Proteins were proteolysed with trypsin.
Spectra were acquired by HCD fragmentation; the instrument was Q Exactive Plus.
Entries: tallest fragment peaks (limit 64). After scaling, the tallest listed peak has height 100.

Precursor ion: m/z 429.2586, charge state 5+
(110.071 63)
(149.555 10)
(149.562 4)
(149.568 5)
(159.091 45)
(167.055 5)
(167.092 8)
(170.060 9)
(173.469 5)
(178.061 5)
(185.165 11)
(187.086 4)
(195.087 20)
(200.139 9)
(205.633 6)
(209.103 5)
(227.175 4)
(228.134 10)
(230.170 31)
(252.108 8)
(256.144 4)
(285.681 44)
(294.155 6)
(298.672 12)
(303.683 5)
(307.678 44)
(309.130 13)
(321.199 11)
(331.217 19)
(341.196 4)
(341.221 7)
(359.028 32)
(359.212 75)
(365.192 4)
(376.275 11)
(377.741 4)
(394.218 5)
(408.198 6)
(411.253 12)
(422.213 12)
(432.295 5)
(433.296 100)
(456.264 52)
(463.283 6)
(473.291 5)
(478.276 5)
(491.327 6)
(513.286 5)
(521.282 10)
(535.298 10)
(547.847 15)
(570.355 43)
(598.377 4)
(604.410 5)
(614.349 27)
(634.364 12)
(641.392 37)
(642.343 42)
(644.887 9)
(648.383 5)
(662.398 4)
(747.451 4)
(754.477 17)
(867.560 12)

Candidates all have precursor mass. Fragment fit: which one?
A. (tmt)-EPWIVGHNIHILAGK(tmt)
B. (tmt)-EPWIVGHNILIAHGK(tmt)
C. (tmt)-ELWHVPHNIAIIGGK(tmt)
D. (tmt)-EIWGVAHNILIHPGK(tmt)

Choice B, (tmt)-EPWIVGHNILIAHGK(tmt).

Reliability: very strong
Ions assigned: 110.071: immonium H; 159.091: immonium W; 167.092: int GH-CO; 195.087: int GH; 200.139: int NI-CO; 209.103: int AH; 227.175: int IL; 228.134: int NI; 230.170: cleaved tag; 252.108: int HN; 285.681: y3(2+); 294.155: int VGH; 309.130: int GHN; 321.199: y4(2+); 331.217: a1; 341.221: int NIL; 359.212: b1; 365.192: int HNI; 376.275: y1; 377.741: y5(2+); 408.198: int VGHN; 411.253: y9(3+); 422.213: int GHNI; 433.296: y2; 456.264: b2; 463.283: y11(3+); 478.276: int HNIL; 547.847: y8(2+); 570.355: y3; 614.349: a3; 641.392: y4; 642.343: b3; 644.887: y10(2+); 754.477: y5; 867.560: y6